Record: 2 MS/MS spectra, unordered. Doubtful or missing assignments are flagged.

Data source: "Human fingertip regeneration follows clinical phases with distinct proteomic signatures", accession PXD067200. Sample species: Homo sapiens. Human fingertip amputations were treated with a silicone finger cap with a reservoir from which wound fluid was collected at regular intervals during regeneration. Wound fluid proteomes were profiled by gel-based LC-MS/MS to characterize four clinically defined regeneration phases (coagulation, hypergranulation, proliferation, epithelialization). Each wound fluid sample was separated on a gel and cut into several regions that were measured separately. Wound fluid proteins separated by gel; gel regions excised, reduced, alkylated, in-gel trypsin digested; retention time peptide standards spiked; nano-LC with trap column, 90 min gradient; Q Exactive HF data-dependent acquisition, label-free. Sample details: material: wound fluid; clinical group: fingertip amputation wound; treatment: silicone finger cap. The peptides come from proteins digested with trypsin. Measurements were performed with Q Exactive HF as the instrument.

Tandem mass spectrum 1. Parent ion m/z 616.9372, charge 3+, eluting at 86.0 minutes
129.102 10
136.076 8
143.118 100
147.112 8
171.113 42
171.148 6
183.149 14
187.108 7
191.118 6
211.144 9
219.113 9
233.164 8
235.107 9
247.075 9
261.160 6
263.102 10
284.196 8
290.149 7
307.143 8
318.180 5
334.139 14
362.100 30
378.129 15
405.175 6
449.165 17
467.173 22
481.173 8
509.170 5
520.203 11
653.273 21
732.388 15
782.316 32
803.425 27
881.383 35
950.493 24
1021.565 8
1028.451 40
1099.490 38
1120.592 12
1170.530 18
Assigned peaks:
y1-H2O 129.102
a2 143.118
y1 147.112
b2 171.113
internal-FA-CO 191.118
internal-FA 219.113
internal-DF-CO 235.107
internal-MD 247.075
internal-DF 263.102
internal-FAA 290.149
y2 307.143
internal-AFV 318.180
internal-DFA 334.139
internal-MDD 362.100
internal-DDF 378.129
internal-DFAA 405.175
y3-H2O 449.165
y3 467.173
internal-MDDF 509.170
y4 653.273
y5 782.316
y6 881.383
y7 1028.451
y8 1099.490
y9 1170.530
Likeliest peptide: AVMDDFAAFVEK(cm)C(cam)C(cam)K
Posterior probability: 75%
Observed mass: 1847.790 Da

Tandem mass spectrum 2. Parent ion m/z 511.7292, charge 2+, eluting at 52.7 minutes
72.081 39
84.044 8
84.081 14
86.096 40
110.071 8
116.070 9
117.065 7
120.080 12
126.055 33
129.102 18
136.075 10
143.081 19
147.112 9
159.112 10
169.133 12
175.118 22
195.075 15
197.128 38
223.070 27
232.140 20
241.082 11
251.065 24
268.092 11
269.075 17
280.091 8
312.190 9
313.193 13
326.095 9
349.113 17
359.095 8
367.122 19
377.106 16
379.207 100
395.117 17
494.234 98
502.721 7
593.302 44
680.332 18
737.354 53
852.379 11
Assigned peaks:
V immonium 72.081
Q-NH3 immonium 84.044
F immonium 120.080
a1 143.081
y1 175.118
y2 232.140
b2-H2O 268.092
b2-NH3 269.075
b3-NH3 326.095
y3 379.207
y4 494.234
precursor-H2O^2 502.721
y5 593.302
y6 680.332
y7 737.354
y8 852.379
Likeliest peptide: (ac)-QDGSVDFGR
Posterior probability: 80%
Observed mass: 1021.444 Da